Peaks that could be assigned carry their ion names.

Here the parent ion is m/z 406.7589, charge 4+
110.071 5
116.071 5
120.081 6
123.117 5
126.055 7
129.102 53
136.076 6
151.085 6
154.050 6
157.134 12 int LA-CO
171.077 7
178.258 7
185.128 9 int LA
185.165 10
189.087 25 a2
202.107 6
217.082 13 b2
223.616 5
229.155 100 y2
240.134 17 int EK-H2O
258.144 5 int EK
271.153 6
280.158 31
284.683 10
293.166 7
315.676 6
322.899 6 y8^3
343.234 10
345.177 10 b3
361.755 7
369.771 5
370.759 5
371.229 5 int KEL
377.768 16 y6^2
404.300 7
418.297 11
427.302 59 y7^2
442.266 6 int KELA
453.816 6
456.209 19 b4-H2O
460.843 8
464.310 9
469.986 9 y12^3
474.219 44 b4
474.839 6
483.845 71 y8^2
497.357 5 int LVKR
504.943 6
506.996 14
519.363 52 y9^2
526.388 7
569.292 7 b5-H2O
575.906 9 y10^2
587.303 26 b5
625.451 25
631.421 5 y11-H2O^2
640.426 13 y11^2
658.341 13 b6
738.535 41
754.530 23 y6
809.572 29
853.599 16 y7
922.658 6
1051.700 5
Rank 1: SEKELALVKRLKPL
Assignment confidence: 0.99
Other possibilities: none
Modifications: none
Elemental formula: C74H134N20O20
Calculated monoisotopic mass: 1623.0083 Da
Mass error: -1.1 ppm
Cleavages seen: 8 of 13
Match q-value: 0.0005
From protein: Cation-dependent mannose-6-phosphate receptor (M6PR, P20645)
Position in protein: 42-55

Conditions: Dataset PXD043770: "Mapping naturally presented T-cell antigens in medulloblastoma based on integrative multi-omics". The sample analysed here came from Homo sapiens. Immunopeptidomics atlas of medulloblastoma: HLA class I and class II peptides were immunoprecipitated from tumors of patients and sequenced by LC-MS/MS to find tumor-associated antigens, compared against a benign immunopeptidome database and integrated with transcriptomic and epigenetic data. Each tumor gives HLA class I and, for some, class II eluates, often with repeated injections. The sample: material: brain tumor tissue; clinical group: medulloblastoma; extract: HLA class II immunoprecipitation (Tü39 and L243). No protease step here; the peptides were measured undigested. Fragmentation was carried out by HCD, with Orbitrap Fusion Lumos as the instrument.